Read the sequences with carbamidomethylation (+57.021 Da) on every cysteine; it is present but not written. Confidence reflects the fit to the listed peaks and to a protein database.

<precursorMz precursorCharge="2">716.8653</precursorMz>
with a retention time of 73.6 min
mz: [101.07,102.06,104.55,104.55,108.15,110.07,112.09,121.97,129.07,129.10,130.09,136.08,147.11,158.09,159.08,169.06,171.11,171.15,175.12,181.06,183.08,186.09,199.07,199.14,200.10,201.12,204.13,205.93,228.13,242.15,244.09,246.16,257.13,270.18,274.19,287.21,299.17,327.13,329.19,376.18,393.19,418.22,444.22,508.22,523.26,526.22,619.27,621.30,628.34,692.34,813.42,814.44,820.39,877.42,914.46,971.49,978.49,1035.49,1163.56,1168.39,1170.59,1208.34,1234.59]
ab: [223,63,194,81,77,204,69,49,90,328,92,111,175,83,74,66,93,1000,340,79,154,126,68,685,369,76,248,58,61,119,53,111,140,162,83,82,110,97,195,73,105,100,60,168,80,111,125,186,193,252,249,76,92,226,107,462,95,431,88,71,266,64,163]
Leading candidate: VVAQGTGQALDM(+15.99)AR (high)
Mods: oxidation on M12
Calculated monoisotopic mass: 1431.7140 Da
Precursor error: +1.4 ppm
Source protein: Tungstate ABC transporter, tungstate-binding protein (tupA, A0ABR4RC06)
Protein positions: 62-75
Organism: Bordetella bronchiseptica
Peak identities:
175.12,y1
246.16,y2
393.19,y3
508.22,y4
621.30,y5
692.34,y6
820.39,y7
877.42,y8
1035.49,y10
1163.56,y11
1234.59,y12
199.14,b2
270.18,b3
158.09,y1-NH3
329.19,y3-CH4SO
444.22,y4-CH4SO
628.34,y6-CH4SO
813.42,y8-CH4SO
914.46,y9-CH4SO
971.49,y10-CH4SO
171.15,a2
159.08,int. GT
171.11,int. VA
186.09,int. QG
200.10,int. AQ
257.13,int. AQG
299.17,int. VAQ
101.07,immonium Q
112.09,immonium R-NH3

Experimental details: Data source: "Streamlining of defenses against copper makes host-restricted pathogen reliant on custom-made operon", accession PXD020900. The sample is from Bordetella bronchiseptica. Conditions of this sample: material: cells; medium: Stainer-Scholte medium. Cleavage enzyme: trypsin. Instrument used: Q Exactive.